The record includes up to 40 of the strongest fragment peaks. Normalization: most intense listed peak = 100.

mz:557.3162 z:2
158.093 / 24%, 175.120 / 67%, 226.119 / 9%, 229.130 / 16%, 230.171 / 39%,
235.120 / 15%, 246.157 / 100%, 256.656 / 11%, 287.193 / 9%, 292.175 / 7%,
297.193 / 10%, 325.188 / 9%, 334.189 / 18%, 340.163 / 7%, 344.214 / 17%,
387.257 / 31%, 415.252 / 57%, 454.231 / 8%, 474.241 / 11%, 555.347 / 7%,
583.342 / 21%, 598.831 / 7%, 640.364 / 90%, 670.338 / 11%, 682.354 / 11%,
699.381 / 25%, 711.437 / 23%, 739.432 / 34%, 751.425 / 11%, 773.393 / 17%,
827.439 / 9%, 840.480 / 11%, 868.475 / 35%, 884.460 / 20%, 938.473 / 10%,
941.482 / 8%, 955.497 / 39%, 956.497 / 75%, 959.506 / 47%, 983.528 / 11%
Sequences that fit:
#1 [TMT6plex]-GGAPAGVEAR, almost certain, 99%
Intensity explained: 66%
Cleavages seen: 8 of 9
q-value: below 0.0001
From protein: Mitochondrial carrier homolog 1 (Mtch1, Q791T5)
Residues: 30-39
Species: Mus musculus
Neutral mass: 1112.618 Da
Order not shown by the fragments: P4-A5
Peak labels:
158.093 / 24% (y1-NH3), 175.120 / 67% (y1), 226.119 / 9% (internal-GAP), 229.130 / 16% (y2-NH3), 230.171 / 39% (whole tag),
235.120 / 15% (unknown), 246.157 / 100% (y2), 256.656 / 11% (unknown), 287.193 / 9% (b1), 292.175 / 7% (unknown),
297.193 / 10% (unknown), 325.188 / 9% (internal-PAGV), 334.189 / 18% (unknown), 340.163 / 7% (unknown), 344.214 / 17% (b2),
387.257 / 31% (a3), 415.252 / 57% (b3), 454.231 / 8% (internal-PAGVE), 474.241 / 11% (unknown), 555.347 / 7% (a5),
583.342 / 21% (b5), 598.831 / 7% (unknown), 640.364 / 90% (b6), 670.338 / 11% (unknown), 682.354 / 11% (y7-NH3),
699.381 / 25% (y7), 711.437 / 23% (a7), 739.432 / 34% (b7), 751.425 / 11% (unknown), 773.393 / 17% (unknown),
827.439 / 9% (y9), 840.480 / 11% (a8), 868.475 / 35% (b8), 884.460 / 20% (unknown), 938.473 / 10% (unknown),
941.482 / 8% (unknown), 955.497 / 39% (unknown), 956.497 / 75% (unknown), 959.506 / 47% (unknown), 983.528 / 11% (unknown)

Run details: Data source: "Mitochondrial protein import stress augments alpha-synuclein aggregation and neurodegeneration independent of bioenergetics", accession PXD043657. Species sampled: Mus musculus. The proteins had been digested by trypsin. MS instrument: Orbitrap Fusion Lumos.